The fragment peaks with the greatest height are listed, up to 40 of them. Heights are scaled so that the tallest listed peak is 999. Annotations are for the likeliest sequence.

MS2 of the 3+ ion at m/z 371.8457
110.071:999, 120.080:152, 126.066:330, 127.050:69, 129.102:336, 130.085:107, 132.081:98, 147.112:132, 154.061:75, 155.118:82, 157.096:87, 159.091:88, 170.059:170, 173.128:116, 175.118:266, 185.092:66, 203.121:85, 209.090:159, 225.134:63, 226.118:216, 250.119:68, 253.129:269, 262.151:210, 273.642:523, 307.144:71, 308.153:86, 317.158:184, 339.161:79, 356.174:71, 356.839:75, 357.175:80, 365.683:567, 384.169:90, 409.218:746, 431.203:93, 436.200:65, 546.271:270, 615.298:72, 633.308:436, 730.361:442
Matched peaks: none made
Likeliest peptide: unassigned

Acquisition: Material from Homo sapiens was analysed. The sample: strain: A549; material: cell lysate immunoprecipitate; genotype: FGFR3 overexpression; extract: anti-FLAG immunoprecipitation. For digestion, trypsin was used. Setup: Orbitrap Exploris 480, HCD.